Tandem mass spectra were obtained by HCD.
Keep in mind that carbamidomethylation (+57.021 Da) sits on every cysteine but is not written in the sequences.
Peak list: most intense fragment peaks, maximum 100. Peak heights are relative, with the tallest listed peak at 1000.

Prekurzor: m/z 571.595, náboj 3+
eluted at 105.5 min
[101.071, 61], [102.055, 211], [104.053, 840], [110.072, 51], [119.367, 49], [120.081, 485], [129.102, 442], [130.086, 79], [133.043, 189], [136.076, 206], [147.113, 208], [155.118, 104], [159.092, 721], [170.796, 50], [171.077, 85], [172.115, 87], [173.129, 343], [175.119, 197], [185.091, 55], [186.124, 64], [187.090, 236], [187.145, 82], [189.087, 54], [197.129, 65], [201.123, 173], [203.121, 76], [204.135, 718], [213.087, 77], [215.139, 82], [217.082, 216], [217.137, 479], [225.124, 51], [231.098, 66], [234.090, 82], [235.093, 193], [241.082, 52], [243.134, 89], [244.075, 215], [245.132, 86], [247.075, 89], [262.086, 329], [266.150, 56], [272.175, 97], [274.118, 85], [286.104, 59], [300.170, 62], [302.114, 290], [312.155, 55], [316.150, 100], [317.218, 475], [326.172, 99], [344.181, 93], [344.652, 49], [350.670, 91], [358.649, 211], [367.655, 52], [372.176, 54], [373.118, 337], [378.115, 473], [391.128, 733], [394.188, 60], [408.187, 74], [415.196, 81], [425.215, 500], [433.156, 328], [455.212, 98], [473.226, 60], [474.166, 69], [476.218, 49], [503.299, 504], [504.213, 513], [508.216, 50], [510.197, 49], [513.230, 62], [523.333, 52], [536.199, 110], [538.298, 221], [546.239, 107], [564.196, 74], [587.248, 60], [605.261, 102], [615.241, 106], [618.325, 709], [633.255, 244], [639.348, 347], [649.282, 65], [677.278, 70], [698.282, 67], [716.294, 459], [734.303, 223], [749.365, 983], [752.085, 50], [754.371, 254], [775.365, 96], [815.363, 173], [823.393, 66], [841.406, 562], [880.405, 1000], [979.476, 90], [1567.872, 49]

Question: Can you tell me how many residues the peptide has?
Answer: 14 amino acid residues.

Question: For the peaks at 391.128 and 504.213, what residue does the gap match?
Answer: Difference 113.085, in line with leucine or isoleucine (L/I) (residue mass 113.084).

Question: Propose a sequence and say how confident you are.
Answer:
  CTELETVMMDWLGK | 0.99

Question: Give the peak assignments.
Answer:
imm(E) 102.06
imm(M) 104.05
y1-H2O 129.10
y1-NH3 130.09
a1 133.04
y1 147.11
imm(W) 159.09
int. TV-CO 173.13
y2-H2O 186.12
int. TV 201.12
y2 204.14
int. TE-H2O 213.09
int. EL-CO 215.14
int. EL-H2O 225.12
int. TE 231.10
a2 234.09
int. EL 243.13
b2-H2O 244.08
int. MD 247.08
b2 262.09
int. WL-CO 272.18
int. DW-CO 274.12
int. WL 300.17
int. DW 302.11
y3 317.22
int. TEL-H2O 326.17
int. TEL 344.18
int. ELE 372.18
b3-H2O 373.12
int. MMD 378.12
b3 391.13
int. DWL 415.20
int. MDW 433.16
int. TELE 473.23
a4 476.22
y4 503.30
b4 504.21
int. MDWL 546.24
int. MMDW 564.20
a5 605.26
b5-H2O 615.24
y5 618.33
b5 633.26
b6-H2O 716.29
b6 734.30
y6 749.37
b7-H2O 815.36
y7 880.41
y8 979.48

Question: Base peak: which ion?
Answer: The ion y7 gives the peak at m/z 880.405; it corresponds to the last 7 residues (MMDWLGK), charge 1+.

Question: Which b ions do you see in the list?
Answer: b2, b3, b4, b5 and b6.